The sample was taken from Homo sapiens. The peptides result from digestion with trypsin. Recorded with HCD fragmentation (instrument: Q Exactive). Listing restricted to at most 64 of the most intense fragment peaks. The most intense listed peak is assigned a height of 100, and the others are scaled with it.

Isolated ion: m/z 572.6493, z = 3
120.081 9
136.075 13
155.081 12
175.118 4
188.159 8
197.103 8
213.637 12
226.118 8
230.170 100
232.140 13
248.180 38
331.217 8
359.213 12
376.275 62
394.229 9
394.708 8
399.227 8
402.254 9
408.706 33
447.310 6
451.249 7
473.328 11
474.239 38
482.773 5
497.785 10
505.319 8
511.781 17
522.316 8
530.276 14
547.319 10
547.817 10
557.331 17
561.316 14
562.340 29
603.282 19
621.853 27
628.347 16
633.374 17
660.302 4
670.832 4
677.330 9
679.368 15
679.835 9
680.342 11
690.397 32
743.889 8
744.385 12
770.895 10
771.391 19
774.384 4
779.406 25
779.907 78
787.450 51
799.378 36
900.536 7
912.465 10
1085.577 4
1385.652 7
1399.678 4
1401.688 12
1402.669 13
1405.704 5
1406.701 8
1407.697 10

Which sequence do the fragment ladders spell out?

For precursor m/z 572.6493 and charge 3+: neutral mass 1714.926 Da.

Reading the y ions from the C-terminus, with water plus a proton (19.018) as the start:
y1 376.275: +357.257 = K(+229.16)
y2 505.319: +129.044 = E
y3 562.340: +57.021 = G
y4 633.374: +71.034 = A
y5 690.397: +57.023 = G
y6 787.450: +97.053 = P
y7 900.536: +113.086 = L/I
The gap from the last y ion to the whole peptide (MH+) is 815.40, which corresponds to a gap that this step does not resolve

b ladder, starting at 1.007 for a proton, read from the N-terminus:
b1 359.213: +358.206 = E with the terminal +229.16
b2 474.239: +115.026 = D
b3 603.282: +129.043 = E
b4 660.302: +57.020 = G

The complement of y 900.536 lies 156.10 from b 660.302: R

The matched sequence, (+229.16)-EDEGRLPGAGEK(+229.16), has a theoretical mass of 1714.926 Da. Caveat: nothing in these steps tells L from I.

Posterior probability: 0.99
Labelled peaks:
- 155.081: internal PG
- 226.118: internal PGA
- 230.170: whole tag
- 331.217: a1
- 359.213: b1
- 376.275: y1
- 394.229: y6^2
- 408.706: b5^2
- 474.239: b2
- 505.319: y2
- 557.331: y9^2
- 562.340: y3
- 603.282: b3
- 621.853: y10^2
- 633.374: y4
- 660.302: b4
- 670.832: b11^2
- 679.368: y11^2
- 690.397: y5
- 787.450: y6
- 799.378: b5-17
- 900.536: y7
- 912.465: b6-17